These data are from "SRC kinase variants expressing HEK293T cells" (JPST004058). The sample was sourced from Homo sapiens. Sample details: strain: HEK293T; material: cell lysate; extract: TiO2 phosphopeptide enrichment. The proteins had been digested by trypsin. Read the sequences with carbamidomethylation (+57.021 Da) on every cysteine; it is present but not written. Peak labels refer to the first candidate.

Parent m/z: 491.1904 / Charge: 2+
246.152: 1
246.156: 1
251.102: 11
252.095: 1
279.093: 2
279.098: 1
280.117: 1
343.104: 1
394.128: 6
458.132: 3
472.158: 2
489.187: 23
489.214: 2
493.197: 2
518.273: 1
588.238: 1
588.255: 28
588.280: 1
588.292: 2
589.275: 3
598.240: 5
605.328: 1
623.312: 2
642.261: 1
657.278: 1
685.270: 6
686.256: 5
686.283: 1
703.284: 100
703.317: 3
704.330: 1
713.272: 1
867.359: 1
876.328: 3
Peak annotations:
ion	m/z
y2	246.156
y3	489.187
y4	588.255
y5	703.284
b2	279.098
b3	394.128
b4	493.197
y3-NH3	472.158
y5-H2O	685.270
y5-NH3	686.256
a2	251.102
int. VY[+79.9663]	343.104
int. DVY[+79.9663]	458.132
Top candidate: DYDVY[+79.9663]AR (99%)
Elemental formula: C40H57N10O17P; Monoisotopic mass: 980.3641 Da; Precursor error: +2.2 ppm; Intensity explained: 83%; Bond coverage: 4 of 6; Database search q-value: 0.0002; Neutral mass: 980.366 Da; Stretches of unproven order: D1-Y2, A6-R7